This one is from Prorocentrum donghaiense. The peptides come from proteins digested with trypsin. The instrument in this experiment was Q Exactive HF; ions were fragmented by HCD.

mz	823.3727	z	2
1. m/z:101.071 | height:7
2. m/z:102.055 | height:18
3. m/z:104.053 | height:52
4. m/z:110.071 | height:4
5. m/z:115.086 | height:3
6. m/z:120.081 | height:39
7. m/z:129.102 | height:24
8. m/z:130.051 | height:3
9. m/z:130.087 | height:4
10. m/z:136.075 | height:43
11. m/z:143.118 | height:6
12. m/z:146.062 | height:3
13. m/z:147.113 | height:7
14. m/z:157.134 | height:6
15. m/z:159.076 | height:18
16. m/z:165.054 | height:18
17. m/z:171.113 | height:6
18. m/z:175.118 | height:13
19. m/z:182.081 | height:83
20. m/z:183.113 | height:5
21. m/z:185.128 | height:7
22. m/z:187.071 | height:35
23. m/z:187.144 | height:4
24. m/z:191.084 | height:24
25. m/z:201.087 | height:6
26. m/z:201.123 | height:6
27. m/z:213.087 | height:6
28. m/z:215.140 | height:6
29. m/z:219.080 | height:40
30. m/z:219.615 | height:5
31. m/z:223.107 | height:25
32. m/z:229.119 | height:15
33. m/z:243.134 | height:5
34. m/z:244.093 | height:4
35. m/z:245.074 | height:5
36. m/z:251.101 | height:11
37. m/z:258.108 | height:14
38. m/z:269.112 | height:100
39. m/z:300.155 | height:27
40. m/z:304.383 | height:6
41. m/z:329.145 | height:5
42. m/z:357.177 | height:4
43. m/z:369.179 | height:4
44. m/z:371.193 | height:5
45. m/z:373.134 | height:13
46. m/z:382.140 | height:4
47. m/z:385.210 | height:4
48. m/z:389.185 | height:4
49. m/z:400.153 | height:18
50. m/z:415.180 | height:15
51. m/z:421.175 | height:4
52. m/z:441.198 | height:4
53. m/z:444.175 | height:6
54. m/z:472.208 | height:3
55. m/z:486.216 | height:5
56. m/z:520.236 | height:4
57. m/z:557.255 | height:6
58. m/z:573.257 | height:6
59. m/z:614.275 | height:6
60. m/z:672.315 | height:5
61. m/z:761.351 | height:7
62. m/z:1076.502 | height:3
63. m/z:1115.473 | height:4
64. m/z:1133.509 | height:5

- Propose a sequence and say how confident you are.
  DALDAAGFTDVGIMSY, 99%

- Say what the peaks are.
  y1 182.08
y2 269.11
y3 400.15
b2 187.07
b3 300.16
b4 415.18
b5 486.22
b6 557.26
b7 614.28
b8 761.35
b12 1133.51
y2-H2O 251.10
y3-H2O 382.14
a2 159.08
int(GI-CO) 143.12
int(AL-CO) 157.13
int(GI) 171.11
int(AL) 185.13
int(MS-CO) 191.08
int(LD-CO) 201.12
int(MS) 219.08
int(LD) 229.12
int(DAA) 258.11
int(ALDA) 371.19
int(DVGI) 385.21
int(GIMS) 389.19
immonium M 104.05
immonium F 120.08
immonium Y 136.08

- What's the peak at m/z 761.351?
  It is b8 at m/z 761.351: the first 8 residues (DALDAAGF), charge 1+.

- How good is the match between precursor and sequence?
  Calculated m/z: 823.3743; error: -2.0 ppm.